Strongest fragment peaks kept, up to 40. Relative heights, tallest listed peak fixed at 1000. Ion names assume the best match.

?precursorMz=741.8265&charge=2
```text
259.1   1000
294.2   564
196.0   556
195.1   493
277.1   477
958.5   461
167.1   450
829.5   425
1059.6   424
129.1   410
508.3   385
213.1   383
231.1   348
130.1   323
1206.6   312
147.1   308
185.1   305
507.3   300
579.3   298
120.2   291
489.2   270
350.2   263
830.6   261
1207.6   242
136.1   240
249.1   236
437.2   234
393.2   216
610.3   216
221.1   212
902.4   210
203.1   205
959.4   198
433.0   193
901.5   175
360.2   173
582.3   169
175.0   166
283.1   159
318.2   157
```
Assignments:
| m/z | ion |
|---|---|
| 147.1 | y1 +K |
| 294.2 | y2 +F |
| 393.2 | y3 +V |
| 508.3 | y4 +D |
| 579.3 | y5 +A |
| 829.5 | y7 +SY |
| 958.5 | y8 +E |
| 1059.6 | y9 +T |
| 1206.6 | y10 +F |
| 277.1 | b2 +EM[+15.9949] |
| 129.1 | y1-H2O |
| 259.1 | b2-H2O |
| 507.3 | b4-H2O |
| 249.1 | a2 |
| 120.2 | immonium F |
| 136.1 | immonium Y |
| 830.6 | y7 M+1 |
| 959.4 | y8 M+1 |
| 1207.6 | y10 M+1 |
Best candidate: EM[+15.9949]FTESYADVFK
How sure: 0.99
Other possibilities: nothing close
Chemical formula: C67H95N13O23S
Theoretical neutral mass: 1481.6384 Da
Intensity explained: 55%
Bond coverage: 9 of 11
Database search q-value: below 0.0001
Protein's organism: Mycolicibacterium smegmatis
Observed mass: 1481.638 Da
Order not fixed by the main ion series: E1-M2, S6-Y7

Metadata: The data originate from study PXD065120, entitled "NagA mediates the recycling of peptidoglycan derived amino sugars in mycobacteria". The origin of the sample is Mycolicibacterium smegmatis. The digestion used trypsin. MS used: Orbitrap Fusion. Fragment m/z values are accurate only to about 0.5.